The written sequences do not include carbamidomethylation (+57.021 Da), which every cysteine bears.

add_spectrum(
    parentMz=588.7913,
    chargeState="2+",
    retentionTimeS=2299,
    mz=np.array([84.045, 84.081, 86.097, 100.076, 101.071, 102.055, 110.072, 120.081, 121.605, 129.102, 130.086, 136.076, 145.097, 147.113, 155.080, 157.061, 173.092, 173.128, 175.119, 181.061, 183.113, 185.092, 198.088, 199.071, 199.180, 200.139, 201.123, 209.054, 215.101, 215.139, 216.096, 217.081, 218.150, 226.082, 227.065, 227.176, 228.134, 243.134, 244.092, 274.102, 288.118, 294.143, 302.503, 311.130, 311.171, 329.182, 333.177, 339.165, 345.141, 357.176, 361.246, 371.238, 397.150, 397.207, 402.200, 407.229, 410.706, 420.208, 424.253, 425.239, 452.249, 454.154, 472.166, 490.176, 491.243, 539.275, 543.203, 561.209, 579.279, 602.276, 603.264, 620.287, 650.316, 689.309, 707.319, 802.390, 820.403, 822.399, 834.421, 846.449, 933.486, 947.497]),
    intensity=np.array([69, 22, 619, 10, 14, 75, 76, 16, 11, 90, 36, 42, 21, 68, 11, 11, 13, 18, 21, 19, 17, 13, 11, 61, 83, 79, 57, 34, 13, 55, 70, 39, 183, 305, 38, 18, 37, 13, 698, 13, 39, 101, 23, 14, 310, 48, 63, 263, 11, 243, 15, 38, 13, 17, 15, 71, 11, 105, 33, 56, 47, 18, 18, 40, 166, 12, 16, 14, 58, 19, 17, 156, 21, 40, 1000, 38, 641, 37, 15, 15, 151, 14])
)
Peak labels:
707.319: y7
244.092: b2
820.403: y8
86.097: imm L/I
226.082: b2-H2O
339.165: b3-H2O
357.176: b3
218.150: y2
491.243: y5
620.287: y6
933.486: y9
420.208: y4
129.102: y1-H2O
199.180: int. II-CO
200.139: y2-H2O
102.055: a1
216.096: a2
84.045: imm E-H2O
147.113: y1
333.177: y3
199.071: int. SE-H2O
201.123: y2-NH3
329.182: a3
452.249: b4-H2O
689.309: y7-H2O
288.118: int. SEA
217.081: int. SE
227.065: b2-NH3
802.390: y8-H2O
228.134: int. NI
130.086: y1-NH3
84.081: imm K-NH3
602.276: y6-H2O
227.176: int. II
603.264: y6-NH3
402.200: y4-H2O
274.102: int. ASD
410.706: y8++
345.141: int. ASDA
Call: ENIISEASDAK (99%)
Elemental formula: C48H81N13O21; Error: +0.9 ppm; Taxon: Nasonia vitripennis; Neutral mass: 1175.568 Da; Residues whose order the peaks leave open: E1-N2

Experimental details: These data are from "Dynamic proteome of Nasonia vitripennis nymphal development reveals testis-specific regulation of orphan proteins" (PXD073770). Organism: Nasonia vitripennis. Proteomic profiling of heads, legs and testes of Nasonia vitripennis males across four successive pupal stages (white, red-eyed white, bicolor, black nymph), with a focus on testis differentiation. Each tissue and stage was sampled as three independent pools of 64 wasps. Proteins were subjected to digestion with trypsin. Instrument | Q Exactive HF.